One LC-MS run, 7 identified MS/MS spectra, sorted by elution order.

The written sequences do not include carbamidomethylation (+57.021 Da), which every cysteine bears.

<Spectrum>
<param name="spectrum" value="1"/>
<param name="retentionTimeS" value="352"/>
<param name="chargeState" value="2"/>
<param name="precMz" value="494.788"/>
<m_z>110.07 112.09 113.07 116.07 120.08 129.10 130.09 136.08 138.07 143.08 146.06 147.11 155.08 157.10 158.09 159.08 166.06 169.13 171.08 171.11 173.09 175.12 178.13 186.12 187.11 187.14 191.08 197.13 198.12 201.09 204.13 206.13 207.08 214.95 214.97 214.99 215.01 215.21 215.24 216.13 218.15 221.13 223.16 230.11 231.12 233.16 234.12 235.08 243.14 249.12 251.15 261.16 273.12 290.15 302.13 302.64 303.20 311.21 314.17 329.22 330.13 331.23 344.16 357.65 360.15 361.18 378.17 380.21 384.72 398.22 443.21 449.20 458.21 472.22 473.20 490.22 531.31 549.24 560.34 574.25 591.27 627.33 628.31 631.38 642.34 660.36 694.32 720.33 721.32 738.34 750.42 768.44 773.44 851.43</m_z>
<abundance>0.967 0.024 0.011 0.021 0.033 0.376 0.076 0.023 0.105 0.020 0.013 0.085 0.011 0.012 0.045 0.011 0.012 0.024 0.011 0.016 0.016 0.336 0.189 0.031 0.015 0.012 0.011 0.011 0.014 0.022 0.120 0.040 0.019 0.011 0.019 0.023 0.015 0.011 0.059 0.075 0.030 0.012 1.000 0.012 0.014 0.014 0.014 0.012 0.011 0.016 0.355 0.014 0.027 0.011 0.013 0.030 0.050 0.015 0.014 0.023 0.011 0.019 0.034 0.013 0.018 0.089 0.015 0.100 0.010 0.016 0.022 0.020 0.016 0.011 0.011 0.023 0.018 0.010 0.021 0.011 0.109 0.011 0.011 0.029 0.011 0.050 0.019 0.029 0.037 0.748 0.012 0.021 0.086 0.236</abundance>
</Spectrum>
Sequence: SKIEAELAK, 90%
Ion assignments:
y(1)-H2O	129.10
y(1)-NH3	130.09
y(1)	147.11
b(2)-H2O	198.12
b(2)	216.13
y(2)	218.15
b(3)-H2O	311.21
b(3)	329.22
y(3)	331.23
y(5)	531.31
y(6)-H2O	642.34
y(6)	660.36
y(7)	773.44
Probable second peptide in the scan: HIFTEADR (2+), giving y(1) 175.12, b(2) 251.15, y(2) 290.15, y(3) 361.18, b(3) 398.22, y(4) 490.22, y(5) 591.27, b(5) 628.31, y(6) 738.34, y(7) 851.43

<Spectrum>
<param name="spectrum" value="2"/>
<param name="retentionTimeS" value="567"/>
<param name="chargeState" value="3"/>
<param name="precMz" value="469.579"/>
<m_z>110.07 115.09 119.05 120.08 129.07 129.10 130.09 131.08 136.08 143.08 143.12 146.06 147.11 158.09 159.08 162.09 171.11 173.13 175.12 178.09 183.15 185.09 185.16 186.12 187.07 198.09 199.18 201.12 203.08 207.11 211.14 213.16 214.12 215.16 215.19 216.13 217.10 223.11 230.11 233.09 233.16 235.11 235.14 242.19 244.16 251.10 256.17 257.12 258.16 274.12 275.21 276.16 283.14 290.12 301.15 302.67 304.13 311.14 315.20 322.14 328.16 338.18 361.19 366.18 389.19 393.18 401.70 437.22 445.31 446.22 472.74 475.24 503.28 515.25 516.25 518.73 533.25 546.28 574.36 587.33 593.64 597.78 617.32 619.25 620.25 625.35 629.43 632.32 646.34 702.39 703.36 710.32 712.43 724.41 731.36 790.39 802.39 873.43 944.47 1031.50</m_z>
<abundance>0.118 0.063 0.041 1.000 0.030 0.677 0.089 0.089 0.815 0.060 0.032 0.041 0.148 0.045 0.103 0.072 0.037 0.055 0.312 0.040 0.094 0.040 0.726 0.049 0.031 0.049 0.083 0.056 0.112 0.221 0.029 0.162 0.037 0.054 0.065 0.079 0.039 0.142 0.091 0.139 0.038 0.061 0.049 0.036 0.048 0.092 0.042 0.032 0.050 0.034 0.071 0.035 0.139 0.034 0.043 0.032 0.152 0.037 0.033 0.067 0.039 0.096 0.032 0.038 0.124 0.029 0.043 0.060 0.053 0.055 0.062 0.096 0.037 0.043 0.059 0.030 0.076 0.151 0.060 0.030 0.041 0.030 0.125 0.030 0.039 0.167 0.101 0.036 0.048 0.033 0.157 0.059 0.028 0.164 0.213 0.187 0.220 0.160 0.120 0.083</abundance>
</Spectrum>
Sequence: LVYSAAANAAHYR, 99%
Ion assignments:
immonium H	110.07
immonium Y	136.08
y(1)-NH3	158.09
y(1)	175.12
a(2)	185.16
b(2)	213.16
int AAA	214.12
int SAA	230.11
int AAN	257.12
int SAAA	301.15
int YSA-H2O	304.13
int YSA	322.14
int AAAN	328.16
y(2)	338.18
y(6)^2	366.18
int YSAA	393.18
y(7)^2	401.70
y(8)^2	437.22
y(9)^2	472.74
y(3)	475.24
y(10)^2	516.25
y(4)	546.28
y(11)^2	597.78
y(5)	617.32
y(6)	731.36
y(7)	802.39
y(8)	873.43
y(9)	944.47
y(10)	1031.50

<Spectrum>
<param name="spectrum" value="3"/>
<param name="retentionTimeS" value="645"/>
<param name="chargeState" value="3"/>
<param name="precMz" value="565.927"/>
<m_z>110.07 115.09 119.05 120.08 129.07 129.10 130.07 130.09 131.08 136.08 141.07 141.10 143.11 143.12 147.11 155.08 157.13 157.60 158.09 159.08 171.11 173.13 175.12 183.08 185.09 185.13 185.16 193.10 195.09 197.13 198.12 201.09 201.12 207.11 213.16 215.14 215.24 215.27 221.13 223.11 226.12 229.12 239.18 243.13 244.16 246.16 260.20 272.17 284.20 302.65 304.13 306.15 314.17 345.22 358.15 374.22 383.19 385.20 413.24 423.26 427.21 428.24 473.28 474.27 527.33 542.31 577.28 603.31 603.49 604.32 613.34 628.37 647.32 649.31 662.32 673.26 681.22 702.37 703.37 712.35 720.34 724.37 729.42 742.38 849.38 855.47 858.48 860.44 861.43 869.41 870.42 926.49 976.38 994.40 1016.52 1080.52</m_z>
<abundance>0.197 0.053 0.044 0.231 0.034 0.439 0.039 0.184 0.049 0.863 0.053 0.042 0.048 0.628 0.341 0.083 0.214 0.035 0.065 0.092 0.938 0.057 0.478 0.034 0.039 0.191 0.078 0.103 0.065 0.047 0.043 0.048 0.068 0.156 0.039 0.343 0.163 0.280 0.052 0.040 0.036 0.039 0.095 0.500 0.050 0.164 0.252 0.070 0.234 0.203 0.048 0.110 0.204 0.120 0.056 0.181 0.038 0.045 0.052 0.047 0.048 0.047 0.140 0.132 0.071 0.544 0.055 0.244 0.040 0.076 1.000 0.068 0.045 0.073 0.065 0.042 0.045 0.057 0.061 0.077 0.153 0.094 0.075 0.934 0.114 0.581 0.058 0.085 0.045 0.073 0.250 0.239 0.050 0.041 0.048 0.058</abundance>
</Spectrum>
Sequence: YADEHGYGTVEEAVR, 99%
Ion assignments:
immonium H	110.07
immonium Y	136.08
y(1)-NH3	158.09
y(1)	175.12
a(2)	207.11
y(3)	345.22
y(4)	474.27
y(5)	603.31
b(6)	673.26
y(6)	702.37
y(8)	860.44
b(9)-H2O	976.38
b(9)	994.40
y(10)	1080.52

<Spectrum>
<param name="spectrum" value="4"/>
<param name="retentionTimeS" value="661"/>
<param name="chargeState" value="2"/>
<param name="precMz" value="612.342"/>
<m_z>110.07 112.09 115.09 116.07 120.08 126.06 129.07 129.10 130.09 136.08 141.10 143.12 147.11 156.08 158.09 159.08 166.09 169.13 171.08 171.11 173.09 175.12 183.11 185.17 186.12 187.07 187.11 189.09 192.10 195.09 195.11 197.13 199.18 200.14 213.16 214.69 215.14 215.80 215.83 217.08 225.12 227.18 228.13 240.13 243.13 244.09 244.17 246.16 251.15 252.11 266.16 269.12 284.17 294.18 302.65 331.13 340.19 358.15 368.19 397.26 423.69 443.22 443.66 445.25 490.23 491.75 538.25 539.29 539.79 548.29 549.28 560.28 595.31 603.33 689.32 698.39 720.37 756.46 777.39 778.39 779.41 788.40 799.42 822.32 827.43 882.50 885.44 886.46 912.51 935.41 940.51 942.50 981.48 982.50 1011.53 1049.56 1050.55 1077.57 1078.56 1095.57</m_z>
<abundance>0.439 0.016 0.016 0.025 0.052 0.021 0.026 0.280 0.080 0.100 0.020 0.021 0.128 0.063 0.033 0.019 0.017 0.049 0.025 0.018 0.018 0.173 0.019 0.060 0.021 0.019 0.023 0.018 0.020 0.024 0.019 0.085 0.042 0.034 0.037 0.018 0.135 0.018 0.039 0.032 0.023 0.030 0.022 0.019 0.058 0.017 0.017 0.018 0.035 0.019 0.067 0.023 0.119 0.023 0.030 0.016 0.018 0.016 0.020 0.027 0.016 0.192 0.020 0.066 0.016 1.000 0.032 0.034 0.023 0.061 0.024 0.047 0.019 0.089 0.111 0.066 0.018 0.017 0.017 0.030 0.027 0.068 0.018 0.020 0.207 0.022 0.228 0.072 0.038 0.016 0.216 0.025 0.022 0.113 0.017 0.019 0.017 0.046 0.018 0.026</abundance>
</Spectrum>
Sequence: (+42.01)-ATLRVDEIHK, 90%
Ion assignments:
immonium H	110.07
immonium R-NH3	112.09
y(1)-H2O	129.10
y(1)-NH3	130.09
y(1)	147.11
a(2)	187.11
y(2)-H2O	266.16
y(2)	284.17
y(3)	397.26
b(9)^2	539.29
parent-H2O^2	603.33
b(6)	698.39
b(7)	827.43
a(8)	912.51
b(8)	940.51
b(9)	1077.57
Probable second peptide in the scan: ELPPVEDAQAR (2+), giving y(1) 175.12, b(2) 243.13, y(2) 246.16, y(4) 445.25, y(5) 560.28, y(6) 689.32, y(8) 885.44, y(9) 982.50

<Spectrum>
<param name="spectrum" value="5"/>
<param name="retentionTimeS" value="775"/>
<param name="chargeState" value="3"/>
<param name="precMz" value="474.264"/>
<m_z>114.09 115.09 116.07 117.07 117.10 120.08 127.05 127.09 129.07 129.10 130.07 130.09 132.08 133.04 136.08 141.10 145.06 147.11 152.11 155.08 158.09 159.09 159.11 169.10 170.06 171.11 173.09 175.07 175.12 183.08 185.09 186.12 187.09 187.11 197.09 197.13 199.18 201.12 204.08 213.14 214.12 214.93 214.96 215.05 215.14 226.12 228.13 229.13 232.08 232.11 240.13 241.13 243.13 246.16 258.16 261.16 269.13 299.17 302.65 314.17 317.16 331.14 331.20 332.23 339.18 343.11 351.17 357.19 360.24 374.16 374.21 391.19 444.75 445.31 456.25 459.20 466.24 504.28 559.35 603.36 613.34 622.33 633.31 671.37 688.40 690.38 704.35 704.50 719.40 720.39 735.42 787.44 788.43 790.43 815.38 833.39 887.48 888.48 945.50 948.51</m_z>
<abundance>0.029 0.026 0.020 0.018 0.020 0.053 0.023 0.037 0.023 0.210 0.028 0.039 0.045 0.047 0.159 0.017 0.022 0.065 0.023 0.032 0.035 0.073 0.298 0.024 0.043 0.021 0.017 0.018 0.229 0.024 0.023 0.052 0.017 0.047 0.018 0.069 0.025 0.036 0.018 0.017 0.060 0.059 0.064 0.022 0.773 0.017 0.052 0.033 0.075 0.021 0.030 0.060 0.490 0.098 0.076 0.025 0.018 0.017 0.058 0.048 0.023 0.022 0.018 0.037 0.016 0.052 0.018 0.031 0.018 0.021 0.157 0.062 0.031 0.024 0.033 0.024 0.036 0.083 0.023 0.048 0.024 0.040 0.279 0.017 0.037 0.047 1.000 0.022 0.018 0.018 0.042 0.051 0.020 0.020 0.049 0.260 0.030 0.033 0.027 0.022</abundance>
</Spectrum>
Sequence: YKQITPSVLSER, 90%
Ion assignments:
immonium Y	136.08
y(1)-NH3	158.09
y(1)	175.12
y(3)-NH3	374.16
y(3)	391.19
y(8)^2	444.75
y(4)	504.28
y(5)	603.36
y(6)	690.38
y(7)	787.44
y(8)	888.48

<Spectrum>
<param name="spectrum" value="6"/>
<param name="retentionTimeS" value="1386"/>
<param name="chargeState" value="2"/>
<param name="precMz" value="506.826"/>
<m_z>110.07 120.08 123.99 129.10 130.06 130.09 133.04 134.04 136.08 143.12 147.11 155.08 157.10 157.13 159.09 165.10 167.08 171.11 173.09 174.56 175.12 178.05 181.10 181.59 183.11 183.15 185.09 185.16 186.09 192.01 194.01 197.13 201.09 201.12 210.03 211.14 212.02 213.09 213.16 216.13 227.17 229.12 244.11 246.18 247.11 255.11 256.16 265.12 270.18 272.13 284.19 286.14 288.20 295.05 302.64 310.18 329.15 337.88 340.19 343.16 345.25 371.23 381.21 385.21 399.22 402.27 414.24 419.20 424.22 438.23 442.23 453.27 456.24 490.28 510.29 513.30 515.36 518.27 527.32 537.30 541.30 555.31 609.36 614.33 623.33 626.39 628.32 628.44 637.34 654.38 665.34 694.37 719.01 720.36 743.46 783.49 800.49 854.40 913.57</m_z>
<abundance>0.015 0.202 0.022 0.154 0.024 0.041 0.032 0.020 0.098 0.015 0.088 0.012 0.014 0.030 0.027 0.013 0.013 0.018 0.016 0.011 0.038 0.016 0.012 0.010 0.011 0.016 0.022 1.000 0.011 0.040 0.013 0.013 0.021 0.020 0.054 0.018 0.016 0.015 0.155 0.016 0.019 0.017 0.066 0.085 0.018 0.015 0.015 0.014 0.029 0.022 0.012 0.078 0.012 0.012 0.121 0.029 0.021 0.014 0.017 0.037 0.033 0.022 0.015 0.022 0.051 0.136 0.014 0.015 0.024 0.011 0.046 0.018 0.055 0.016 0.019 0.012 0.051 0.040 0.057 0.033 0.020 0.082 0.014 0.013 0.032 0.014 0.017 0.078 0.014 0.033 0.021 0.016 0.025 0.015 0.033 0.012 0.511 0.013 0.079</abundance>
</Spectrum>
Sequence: VIGDLIGVVK, 99%
Ion assignments:
y(1)-H2O	129.10
y(1)-NH3	130.09
int IG-CO	143.12
y(1)	147.11
int GV	157.10
int IG	171.11
a(2)	185.16
int DL-CO	201.12
b(2)	213.16
int LI	227.17
int DL	229.12
y(2)	246.18
int GVV	256.16
b(3)	270.18
int LIG	284.19
int IGD	286.14
y(3)	345.25
b(4)	385.21
int IGDL	399.22
y(4)	402.27
y(5)	515.36
y(6)	628.44
y(7)	743.46
y(8)	800.49
y(9)	913.57

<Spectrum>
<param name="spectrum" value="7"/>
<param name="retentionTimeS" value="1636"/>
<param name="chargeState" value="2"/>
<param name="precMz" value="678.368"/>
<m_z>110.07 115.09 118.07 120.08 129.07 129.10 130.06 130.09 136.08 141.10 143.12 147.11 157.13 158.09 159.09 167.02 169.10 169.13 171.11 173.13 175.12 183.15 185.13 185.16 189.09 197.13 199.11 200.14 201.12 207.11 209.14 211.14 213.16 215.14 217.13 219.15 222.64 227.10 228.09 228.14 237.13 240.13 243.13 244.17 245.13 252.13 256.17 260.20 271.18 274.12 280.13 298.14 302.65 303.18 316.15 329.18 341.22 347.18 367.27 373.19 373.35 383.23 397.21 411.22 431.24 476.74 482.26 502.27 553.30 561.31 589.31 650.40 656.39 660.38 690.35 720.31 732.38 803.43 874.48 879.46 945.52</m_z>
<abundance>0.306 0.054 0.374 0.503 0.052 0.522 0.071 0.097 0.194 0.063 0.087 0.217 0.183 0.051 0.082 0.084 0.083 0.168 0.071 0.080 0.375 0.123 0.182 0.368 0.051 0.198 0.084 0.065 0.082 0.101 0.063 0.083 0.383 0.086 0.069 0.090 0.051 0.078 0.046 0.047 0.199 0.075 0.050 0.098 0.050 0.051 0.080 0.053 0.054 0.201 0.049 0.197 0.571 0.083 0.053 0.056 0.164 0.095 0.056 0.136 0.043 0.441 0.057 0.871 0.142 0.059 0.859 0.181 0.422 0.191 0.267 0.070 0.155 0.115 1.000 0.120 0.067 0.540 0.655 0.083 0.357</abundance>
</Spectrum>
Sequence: (-17.03)-QSVLAAITSAQQR, 99%
Ion assignments:
int LA-CO	157.13
y(1)-NH3	158.09
y(1)	175.12
int LA	185.13
int VL-CO	185.16
int TS	189.09
int IT-H2O	197.13
int VL	213.16
int IT	215.14
int LAA	256.17
b(3)-H2O	280.13
b(3)	298.14
y(2)	303.18
a(4)	383.23
b(4)	411.22
y(3)	431.24
b(5)	482.26
y(4)	502.27
b(6)	553.30
y(5)	589.31
y(6)	690.35
y(7)	803.43
y(8)	874.48
y(9)	945.52

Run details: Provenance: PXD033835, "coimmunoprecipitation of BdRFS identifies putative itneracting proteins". The sample material stems from Brachypodium distachyon. Experimental condition: material: leaf; health: healthy; extract: co-immunoprecipitation eluate, in-gel trypsin digest. Protease: trypsin. Spectra from Q Exactive HF, fragmentation method HCD.